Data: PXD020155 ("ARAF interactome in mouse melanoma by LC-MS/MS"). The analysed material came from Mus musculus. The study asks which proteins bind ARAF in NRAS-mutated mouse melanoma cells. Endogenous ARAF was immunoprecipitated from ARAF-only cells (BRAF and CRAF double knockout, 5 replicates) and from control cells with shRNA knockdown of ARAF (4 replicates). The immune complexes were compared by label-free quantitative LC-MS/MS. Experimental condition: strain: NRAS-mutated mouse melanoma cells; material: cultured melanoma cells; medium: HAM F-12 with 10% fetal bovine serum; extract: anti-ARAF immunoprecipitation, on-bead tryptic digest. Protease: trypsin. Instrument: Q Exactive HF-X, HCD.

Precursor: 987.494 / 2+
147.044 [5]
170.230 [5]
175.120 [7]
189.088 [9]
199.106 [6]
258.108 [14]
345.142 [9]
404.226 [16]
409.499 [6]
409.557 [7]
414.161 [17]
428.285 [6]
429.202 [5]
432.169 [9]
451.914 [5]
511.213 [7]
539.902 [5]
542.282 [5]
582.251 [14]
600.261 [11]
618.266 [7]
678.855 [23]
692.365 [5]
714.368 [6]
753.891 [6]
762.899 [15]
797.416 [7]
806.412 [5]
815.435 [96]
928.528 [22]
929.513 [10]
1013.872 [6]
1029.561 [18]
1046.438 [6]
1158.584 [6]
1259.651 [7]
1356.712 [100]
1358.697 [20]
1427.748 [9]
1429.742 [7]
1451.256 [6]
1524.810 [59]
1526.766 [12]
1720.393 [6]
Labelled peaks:
175.120	y1
404.226	y3
815.435	y7
928.528	y8
1029.561	y9
1259.651	y11
1356.712	y12
678.855	y12^2
1427.748	y13
714.368	y13^2
1524.810	y14
762.899	y14^2
806.412	y15^2
189.088	b2
618.266	b7
797.416	y7-18
753.891	y14-18^2
258.108	b3-18
345.142	b4-18
432.169	b5-18
600.261	b7-18
199.106	internal-PT
542.282	internal-PTQ(+0.98)TL
Rank 1: STSSSPAPTQ(+0.98)TLPNSITQR
Conf.: high
Modifications: deamidation on Q10
Calculated mass: 1972.9702 Da
Intensity explained: 74%
Backbone bonds with an ion: 11 of 18
Protein's organism: Mus musculus
Residues the ladder does not order: S1-T2, T9-Q10, P13-I16, T17-Q18